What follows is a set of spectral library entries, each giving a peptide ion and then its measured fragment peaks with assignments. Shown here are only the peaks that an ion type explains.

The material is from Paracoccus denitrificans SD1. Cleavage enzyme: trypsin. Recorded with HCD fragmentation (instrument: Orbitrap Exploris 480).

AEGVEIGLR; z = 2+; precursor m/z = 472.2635
72.081/62 (immonium V)
84.045/9 (immonium E-H2O)
86.097/64 (immonium L/I)
102.055/33 (immonium E)
112.087/5 (immonium R-NH3)
129.102/27 (internal GV-CO)
157.097/8 (internal GV)
158.092/6 (y1-NH3)
173.092/97 (a2)
175.119/27 (y1)
201.087/58 (b2)
229.118/5 (internal VE)
258.108/26 (b3)
286.138/6 (internal EGV)
345.224/25 (y3)
458.308/29 (y4)
569.342/6 (y5-H2O)
587.351/52 (y5)
686.420/9 (y6)
743.440/100 (y7)
Certainty: 0.99

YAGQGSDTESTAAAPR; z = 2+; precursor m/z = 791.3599
129.066/5 (internal AG)
136.076/28 (immonium Y)
186.087/21 (internal GQ)
207.113/38 (a2)
235.108/43 (b2)
243.108/5 (internal GQG)
255.145/4 (y2-NH3)
257.124/9 (internal AGQ)
272.171/40 (y2)
292.129/10 (b3)
343.209/28 (y3)
392.193/4 (a4)
414.245/17 (y4)
420.188/11 (b4)
485.283/17 (y5)
586.329/15 (y6)
636.794/9 (y13-H2O(2+))
665.798/16 (y14-NH3(2+))
673.362/35 (y7)
674.309/5 (y14(2+))
701.320/4 (y15-NH3(2+))
782.354/9 (parent-H2O(2+))
802.406/25 (y8)
903.453/35 (y9)
1018.479/33 (y10)
1105.511/34 (y11)
1144.524/8 (y12-H2O)
1162.533/100 (y12)
1273.575/5 (y13-NH3)
1290.582/4 (y13)
1330.596/4 (y14-NH3)
1347.614/21 (y14)
Certainty: 0.99

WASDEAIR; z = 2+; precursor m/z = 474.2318
86.097/8 (immonium L/I)
159.092/100 (immonium W)
173.092/11 (internal EA-CO)
175.119/25 (y1)
201.087/23 (internal EA)
230.129/39 (a2)
258.124/18 (b2)
271.176/5 (y2-NH3)
288.203/6 (y2)
359.240/18 (y3)
403.144/4 (internal ASDE)
465.719/11 (parent-NH3(2+))
488.282/32 (y4)
603.310/20 (y5)
672.328/4 (y6-H2O)
690.341/96 (y6)
743.369/7 (y7-H2O)
761.378/73 (y7)
Certainty: 0.99

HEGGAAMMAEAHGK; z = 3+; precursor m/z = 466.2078
102.055/4 (immonium E)
104.053/100 (immonium M)
110.072/43 (immonium H)
129.102/14 (y1-H2O)
130.086/4 (y1-NH3)
147.112/4 (y1)
204.134/5 (y2)
209.103/4 (internal AH)
267.108/7 (b2)
306.658/5 (y6(2+))
341.194/26 (y3)
372.174/6 (y7(2+))
409.184/5 (internal AEAH)
412.230/18 (y4)
452.186/22 (b5)
505.219/3 (b6-H2O)
523.224/60 (b6)
541.271/15 (y5)
612.311/39 (y6)
654.267/39 (b7)
743.350/27 (y7)
Certainty: 0.99

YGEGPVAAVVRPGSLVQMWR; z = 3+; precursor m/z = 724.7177
155.081/9 (internal GP)
169.133/15 (internal PV-CO)
175.119/9 (y1)
185.165/23 (internal LV-CO)
187.071/15 (internal GE)
193.097/14 (a2)
197.128/9 (internal PV)
213.159/14 (internal LV)
221.092/46 (b2)
244.093/23 (internal GEG)
350.134/13 (b3)
407.157/11 (b4)
615.329/10 (y10(2+))
664.865/14 (y11(2+))
714.399/17 (y12(2+))
714.900/18 (y12(2+)+i)
719.048/16 (parent-NH3(3+))
749.919/78 (y13(2+))
785.438/100 (y14(2+))
834.971/25 (y15(2+))
883.498/75 (y16(2+))
912.009/99 (y17(2+))
976.532/28 (y18(2+))
1005.042/51 (y19(2+))
1073.552/11 (y9)
Certainty: 0.99

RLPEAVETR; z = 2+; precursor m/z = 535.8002
74.061/6 (immonium T)
86.097/11 (immonium L/I)
102.055/4 (immonium E)
112.087/9 (immonium R-NH3)
157.108/18 (y1-H2O)
158.093/8 (y1-NH3)
175.119/24 (y1)
242.198/5 (a2)
253.166/7 (b2-NH3)
259.139/10 (y2-NH3)
270.192/11 (b2)
276.166/100 (y2)
401.209/9 (y7(2+))
496.288/8 (b4)
526.798/7 (parent-H2O(2+))
527.288/45 (parent-NH3(2+))
567.326/7 (b5)
575.318/11 (y5)
638.399/5 (a6)
666.391/10 (b6)
767.441/13 (a7)
795.435/56 (b7)
801.408/30 (y7)
896.484/7 (b8)
914.495/15 (y8)
Certainty: 0.99